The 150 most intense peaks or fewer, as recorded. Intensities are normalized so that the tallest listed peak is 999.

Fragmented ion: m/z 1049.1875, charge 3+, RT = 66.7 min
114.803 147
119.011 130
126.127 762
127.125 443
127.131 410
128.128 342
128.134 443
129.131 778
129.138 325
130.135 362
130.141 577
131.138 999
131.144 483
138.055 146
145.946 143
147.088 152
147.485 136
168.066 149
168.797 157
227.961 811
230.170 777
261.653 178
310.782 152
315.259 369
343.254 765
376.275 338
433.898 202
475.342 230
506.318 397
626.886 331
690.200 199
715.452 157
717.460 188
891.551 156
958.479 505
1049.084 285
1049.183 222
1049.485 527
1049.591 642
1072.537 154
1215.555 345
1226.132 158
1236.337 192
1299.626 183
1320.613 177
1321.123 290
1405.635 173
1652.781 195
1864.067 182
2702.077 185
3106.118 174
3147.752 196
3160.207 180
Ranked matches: {"[+229.1629]-IYPLPDC[+57.0215]DSDEDEDYK[+229.1629]EQVK[+229.1629]": "fairly high, 90%"}
Mods: a TMT 6/10/11-plex tag on the N-terminus, carbamidomethylation on C7, a TMT 6/10/11-plex tag on K16 and a TMT 6/10/11-plex tag on K20; Error: -0.3 ppm; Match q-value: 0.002; Species: Drosophila melanogaster; Neutral mass: 3144.541 Da; Stretches of unproven order: P3-L4, P5-D14, Y15-Q18
Interpreted peaks: 376.28 is y1, 475.34 is y2, 626.89 is y6^2+, 1215.56 is y16^2+, 1320.61 is y18^2+, 343.25 is b1, 506.32 is b2, 315.26 is a1, 1049.18 is prec^3+, 690.20 is int PDC[+57.0215]DSD, 230.17 is intact tag, 126.13 is reporter ion, 127.13 is reporter ion, 127.13 is reporter ion, 128.13 is reporter ion, 128.13 is reporter ion, 129.13 is reporter ion, 129.14 is reporter ion, 130.14 is reporter ion, 130.14 is reporter ion, 131.14 is reporter ion, 131.14 is reporter ion, 1321.12 is y18^2+ isotope

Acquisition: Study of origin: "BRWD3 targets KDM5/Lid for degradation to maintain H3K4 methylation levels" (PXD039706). Organism: Drosophila melanogaster. Digestion of the proteins employed trypsin. These are HCD spectra acquired on Orbitrap Fusion.